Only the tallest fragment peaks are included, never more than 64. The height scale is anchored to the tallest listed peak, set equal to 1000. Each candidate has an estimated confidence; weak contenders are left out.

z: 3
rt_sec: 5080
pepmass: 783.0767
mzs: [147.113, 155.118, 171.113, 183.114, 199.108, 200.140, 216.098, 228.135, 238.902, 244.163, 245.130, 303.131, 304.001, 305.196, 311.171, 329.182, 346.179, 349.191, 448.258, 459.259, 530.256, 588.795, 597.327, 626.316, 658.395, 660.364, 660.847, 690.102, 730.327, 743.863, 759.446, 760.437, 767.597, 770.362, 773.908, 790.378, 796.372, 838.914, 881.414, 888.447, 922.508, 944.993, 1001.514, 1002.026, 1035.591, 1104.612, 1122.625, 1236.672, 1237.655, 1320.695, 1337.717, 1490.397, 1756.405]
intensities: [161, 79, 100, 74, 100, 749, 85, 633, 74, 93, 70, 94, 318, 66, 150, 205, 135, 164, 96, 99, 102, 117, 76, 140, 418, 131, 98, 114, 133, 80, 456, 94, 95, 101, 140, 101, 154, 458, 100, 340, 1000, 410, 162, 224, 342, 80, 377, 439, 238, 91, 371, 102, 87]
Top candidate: TPFLLVGTQVDLRDDSNTVEK [90%]
PTMs: none | Chemical formula: C102H167N27O36 | Monoisotopic mass: 2346.2067 Da | Precursor error: +0.7 ppm | Matched intensity: 19% | Backbone bonds with an ion: 7 of 20 | Protein's organism: Danio rerio
Peaks accounted for:
147.113,y1
171.113,a2
199.108,b2
346.179,b3
459.259,b4
588.795,y10^2
838.914,y15^2
888.447,y16^2
944.993,y17^2
1001.514,y18^2

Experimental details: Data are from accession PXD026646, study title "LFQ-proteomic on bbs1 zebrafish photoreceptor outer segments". Origin (species): Danio rerio. The sample: material: photoreceptor outer segments (retina); genotype: bbs1 knockout; time: adult, 5 months; extract: sucrose gradient enriched outer segments. Proteins were cut into peptides with trypsin. Recorded with HCD fragmentation (instrument: Q Exactive HF).